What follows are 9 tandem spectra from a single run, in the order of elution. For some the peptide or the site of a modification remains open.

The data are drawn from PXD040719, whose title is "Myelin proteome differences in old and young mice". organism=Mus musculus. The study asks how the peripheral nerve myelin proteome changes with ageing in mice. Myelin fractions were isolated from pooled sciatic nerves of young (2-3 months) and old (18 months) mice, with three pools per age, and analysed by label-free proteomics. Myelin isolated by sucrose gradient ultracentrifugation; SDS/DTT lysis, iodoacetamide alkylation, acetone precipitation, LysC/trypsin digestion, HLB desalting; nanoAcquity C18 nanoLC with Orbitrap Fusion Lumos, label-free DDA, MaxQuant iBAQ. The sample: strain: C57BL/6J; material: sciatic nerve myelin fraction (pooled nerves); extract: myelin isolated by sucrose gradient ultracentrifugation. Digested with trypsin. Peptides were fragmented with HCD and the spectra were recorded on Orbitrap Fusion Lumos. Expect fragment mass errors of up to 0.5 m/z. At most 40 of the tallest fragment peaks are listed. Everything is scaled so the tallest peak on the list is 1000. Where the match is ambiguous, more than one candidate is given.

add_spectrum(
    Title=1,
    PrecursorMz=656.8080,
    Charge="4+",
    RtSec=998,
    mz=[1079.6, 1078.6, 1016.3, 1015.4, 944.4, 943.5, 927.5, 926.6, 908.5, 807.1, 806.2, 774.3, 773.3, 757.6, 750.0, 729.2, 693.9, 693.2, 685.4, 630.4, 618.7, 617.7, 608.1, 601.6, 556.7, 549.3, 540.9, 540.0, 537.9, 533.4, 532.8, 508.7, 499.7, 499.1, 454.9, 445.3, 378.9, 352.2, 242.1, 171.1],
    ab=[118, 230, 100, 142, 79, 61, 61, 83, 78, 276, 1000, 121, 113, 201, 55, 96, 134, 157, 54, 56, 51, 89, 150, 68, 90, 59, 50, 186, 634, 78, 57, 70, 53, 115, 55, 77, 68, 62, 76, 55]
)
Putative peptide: GDRGENGSP(+15.99)GAPGAP(+15.99)GHP(+15.99)GPP(+15.99)GPVGPSGK
Confidence in the match: very low
Not ruled out: GDRGENGSPGAP(+15.99)GAP(+15.99)GHP(+15.99)GPP(+15.99)GPVGPSGK (very low)
The site of the modification is ambiguous.
Neutral mass: 2623.203 Da
Assignments, assuming the first:
y5: 445.3
y10²⁺: 454.9
y18³⁺: 537.9
y12²⁺: 540.0
b12²⁺: 556.7
y15²⁺: 693.2
y16²⁺: 729.2
y17²⁺: 757.6
b8: 773.3
b17²⁺: 774.3
y18²⁺: 806.2
y10: 908.5
y21²⁺: 926.6
b10: 943.5
y12: 1078.6
y12 isotope: 1079.6

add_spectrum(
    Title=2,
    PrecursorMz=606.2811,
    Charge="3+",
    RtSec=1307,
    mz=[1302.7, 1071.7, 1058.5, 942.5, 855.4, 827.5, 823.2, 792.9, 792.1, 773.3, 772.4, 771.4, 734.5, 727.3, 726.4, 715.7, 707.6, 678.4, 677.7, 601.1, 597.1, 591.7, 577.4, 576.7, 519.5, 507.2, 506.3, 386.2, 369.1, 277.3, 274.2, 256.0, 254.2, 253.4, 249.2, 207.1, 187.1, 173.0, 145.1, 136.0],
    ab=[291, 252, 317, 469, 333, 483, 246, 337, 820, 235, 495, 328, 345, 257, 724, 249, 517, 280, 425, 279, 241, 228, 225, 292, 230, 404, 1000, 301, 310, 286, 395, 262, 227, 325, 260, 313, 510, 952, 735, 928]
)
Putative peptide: TATLQCQESEGYPRPH
Confidence in the match: very high
Backbone bonds with an ion: 9 of 15 | Neutral mass: 1815.821 Da | Termini: one end was not made by the enzyme
Assignments:
imm Y: 136.0
a2: 145.1
b2: 173.0
b3-H2O: 256.0
b3: 274.2
y4: 506.3
y4 isotope: 507.2
y10-H2O²⁺ or y10-NH3²⁺: 591.7
y12²⁺: 715.7
y6: 726.4
y6 isotope: 727.3
y13²⁺: 772.4
y14²⁺: 823.2
y7: 855.4
y8: 942.5
y9: 1071.7
y11: 1302.7

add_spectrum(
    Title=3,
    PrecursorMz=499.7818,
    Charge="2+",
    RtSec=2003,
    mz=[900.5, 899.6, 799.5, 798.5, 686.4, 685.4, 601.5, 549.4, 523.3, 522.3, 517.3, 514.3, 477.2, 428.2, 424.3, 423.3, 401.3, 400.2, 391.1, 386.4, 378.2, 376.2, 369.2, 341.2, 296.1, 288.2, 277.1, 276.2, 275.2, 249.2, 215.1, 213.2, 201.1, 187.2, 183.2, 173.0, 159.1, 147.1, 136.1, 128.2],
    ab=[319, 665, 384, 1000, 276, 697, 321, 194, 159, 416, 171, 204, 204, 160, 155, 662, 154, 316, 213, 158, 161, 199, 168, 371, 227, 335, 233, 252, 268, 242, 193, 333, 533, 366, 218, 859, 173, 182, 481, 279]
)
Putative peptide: VTLYVFEK
Confidence in the match: very high
Backbone bonds with an ion: 7 of 7 | Neutral mass: 997.549 Da | Termini: one end was not made by the enzyme
Assignments:
imm Y: 136.1
y1: 147.1
b2-H2O: 183.2
b2: 201.1
y2: 276.2
y6²⁺: 400.2
y3: 423.3
y3 isotope: 424.3
b4: 477.2
y4: 522.3
y4 isotope: 523.3
y5: 685.4
y5 isotope: 686.4
y6: 798.5
y6 isotope: 799.5
y7: 899.6
y7 isotope: 900.5

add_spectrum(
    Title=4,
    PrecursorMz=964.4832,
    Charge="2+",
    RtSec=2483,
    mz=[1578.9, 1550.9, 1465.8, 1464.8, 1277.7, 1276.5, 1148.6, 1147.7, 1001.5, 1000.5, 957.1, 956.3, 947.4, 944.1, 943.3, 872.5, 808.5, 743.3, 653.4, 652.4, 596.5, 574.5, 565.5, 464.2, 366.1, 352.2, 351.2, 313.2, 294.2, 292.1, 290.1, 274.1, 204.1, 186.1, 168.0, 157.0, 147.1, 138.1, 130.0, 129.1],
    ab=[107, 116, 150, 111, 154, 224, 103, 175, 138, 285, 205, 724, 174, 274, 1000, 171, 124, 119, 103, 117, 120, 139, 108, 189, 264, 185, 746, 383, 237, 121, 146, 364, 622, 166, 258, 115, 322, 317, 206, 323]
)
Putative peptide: (+43.01)-IRPGEFEQFESTIGFK
Confidence in the match: moderate
Neutral mass: 1926.952 Da
Assignments:
a1: 129.1
y1: 147.1
b1: 157.0
y2: 294.2
b2: 313.2
y3: 351.2
y3 isotope: 352.2
y4: 464.2
y5 or b9-H2O²⁺: 565.5
b9²⁺: 574.5
b5: 596.5
y6: 652.4
b6: 743.3
y14²⁺: 808.5
b7: 872.5
prec-NH3²⁺: 956.3
b8: 1000.5
b8 isotope: 1001.5
b9: 1147.7
b9 isotope: 1148.6
b10: 1276.5
b10 isotope: 1277.7
b12: 1464.8

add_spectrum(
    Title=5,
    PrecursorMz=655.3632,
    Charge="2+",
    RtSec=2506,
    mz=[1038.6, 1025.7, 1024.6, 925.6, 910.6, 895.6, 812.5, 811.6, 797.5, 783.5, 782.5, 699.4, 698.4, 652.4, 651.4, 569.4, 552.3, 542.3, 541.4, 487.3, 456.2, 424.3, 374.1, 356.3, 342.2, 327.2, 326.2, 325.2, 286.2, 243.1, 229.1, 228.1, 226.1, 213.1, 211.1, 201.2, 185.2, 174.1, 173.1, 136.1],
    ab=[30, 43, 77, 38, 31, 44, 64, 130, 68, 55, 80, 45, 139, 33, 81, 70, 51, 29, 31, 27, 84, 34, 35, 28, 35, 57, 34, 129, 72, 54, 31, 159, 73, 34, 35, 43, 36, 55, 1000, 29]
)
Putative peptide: VQVPQVMLELPG
Confidence in the match: very high
Backbone bonds with an ion: 9 of 11 | Neutral mass: 1308.712 Da | Termini: one end was not made by the enzyme
Assignments:
y2: 173.1
b2-NH3: 211.1
b2: 228.1
y3: 286.2
b3: 327.2
b4: 424.3
b5: 552.3
b6: 651.4
b6 isotope: 652.4
b7: 782.5
b8: 895.6
b9: 1024.6
b9 isotope: 1025.7

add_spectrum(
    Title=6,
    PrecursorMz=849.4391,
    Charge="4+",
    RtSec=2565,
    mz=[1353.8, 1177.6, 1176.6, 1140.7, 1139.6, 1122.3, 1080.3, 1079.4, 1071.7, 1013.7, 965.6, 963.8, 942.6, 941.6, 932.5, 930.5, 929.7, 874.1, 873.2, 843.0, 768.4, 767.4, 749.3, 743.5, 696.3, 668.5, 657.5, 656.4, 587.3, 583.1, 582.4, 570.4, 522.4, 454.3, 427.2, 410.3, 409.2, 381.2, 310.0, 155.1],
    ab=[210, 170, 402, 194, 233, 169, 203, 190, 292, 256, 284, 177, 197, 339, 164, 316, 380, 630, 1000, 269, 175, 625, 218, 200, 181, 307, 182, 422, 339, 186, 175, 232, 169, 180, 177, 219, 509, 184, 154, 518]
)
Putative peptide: VPTLDVAAPSMGVDLALPGAEVEAQGEVPEVALK plus a sodium ion in place of a proton (+21.982 Da), site not determined
Confidence in the match: low
Neutral mass: 3393.727 Da
Assignments:
b12²⁺: 570.4
y6: 656.4
y6 isotope: 657.5
b7 or y13²⁺: 696.3
b8: 767.4
b8 isotope: 768.4
y17²⁺: 873.2
y18²⁺: 929.7
y9: 941.6
y9 isotope: 942.6
y21²⁺: 1079.4
b12: 1139.6
y11: 1140.7
b14: 1353.8

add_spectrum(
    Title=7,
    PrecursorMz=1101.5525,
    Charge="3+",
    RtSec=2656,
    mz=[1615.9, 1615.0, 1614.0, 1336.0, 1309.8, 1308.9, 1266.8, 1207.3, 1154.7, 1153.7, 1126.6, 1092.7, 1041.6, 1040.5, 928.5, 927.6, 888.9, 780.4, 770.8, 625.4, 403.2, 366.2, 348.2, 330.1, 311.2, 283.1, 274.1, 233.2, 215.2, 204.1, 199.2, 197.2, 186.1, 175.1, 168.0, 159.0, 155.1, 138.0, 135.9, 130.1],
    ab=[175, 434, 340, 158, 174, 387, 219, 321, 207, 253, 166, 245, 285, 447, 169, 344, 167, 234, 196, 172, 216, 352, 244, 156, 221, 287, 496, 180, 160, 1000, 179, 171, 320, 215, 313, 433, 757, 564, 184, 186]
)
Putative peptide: M(+15.99)YPLKPTWWFCAFPYSLLIFVYDEVR with an M+2 precursor
Confidence in the match: high
Backbone bonds with an ion: 11 of 25 | Neutral mass: 3301.636 Da (M+2 peak)
Assignments:
imm Y: 135.9
y2²⁺: 138.0
imm W: 159.0
y1: 175.1
y2: 274.1
a2: 283.1
b2: 311.2
y3: 403.2
b12²⁺: 770.8
y6: 780.4
y7: 927.6
y7 isotope: 928.5
y8: 1040.5
y9: 1153.7
y9 isotope: 1154.7
y10: 1266.8
y13: 1614.0

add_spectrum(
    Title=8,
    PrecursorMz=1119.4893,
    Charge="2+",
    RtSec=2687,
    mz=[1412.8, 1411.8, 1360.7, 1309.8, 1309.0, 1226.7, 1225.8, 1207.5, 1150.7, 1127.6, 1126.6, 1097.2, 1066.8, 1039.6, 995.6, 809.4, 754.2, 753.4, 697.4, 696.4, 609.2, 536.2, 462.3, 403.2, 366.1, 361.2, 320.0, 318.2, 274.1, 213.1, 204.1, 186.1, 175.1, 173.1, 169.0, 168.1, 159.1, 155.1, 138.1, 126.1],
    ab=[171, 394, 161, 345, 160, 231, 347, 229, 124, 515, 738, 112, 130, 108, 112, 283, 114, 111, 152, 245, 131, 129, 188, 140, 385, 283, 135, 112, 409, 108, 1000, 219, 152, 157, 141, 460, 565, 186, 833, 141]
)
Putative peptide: CSFWSSEWVSDDISFTWR
Confidence in the match: high
Backbone bonds with an ion: 9 of 17 | Neutral mass: 2236.964 Da | Termini: one end was not made by the enzyme
Assignments:
imm W: 159.1
b2-H2O: 173.1
y1: 175.1
b3-H2O: 320.0
y2: 361.2
y3: 462.3
y4: 609.2
y5: 696.4
y6 or b7-H2O: 809.4
b8-H2O: 995.6
y8: 1039.6
y9: 1126.6
y9 isotope: 1127.6
y10-H2O: 1207.5
y10: 1225.8
y10 isotope: 1226.7
y11: 1411.8
y11 isotope: 1412.8

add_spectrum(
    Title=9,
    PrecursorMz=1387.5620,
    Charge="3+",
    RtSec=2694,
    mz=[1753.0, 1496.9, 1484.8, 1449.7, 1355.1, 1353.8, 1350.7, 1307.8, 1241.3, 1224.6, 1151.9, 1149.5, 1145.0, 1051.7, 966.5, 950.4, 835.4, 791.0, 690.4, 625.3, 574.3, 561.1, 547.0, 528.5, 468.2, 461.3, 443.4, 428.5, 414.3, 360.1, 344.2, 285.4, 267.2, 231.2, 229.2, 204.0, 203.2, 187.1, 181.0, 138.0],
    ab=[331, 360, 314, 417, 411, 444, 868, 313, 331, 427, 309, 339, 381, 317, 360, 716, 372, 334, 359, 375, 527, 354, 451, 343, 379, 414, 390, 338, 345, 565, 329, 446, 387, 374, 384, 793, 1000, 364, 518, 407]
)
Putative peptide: VMETLDEDGDGECDFQEFMAFVAMVTTACHEFFEHE with an M+1 precursor
Confidence in the match: high
Backbone bonds with an ion: 10 of 35 | Neutral mass: 4159.664 Da (M+1 peak)
Assignments:
a2: 203.2
b2: 231.2
y2: 285.4
b3: 360.1
y3: 414.3
b4: 461.3
y4: 561.1
b5: 574.3
y13²⁺: 791.0
y11: 1350.7
y12: 1449.7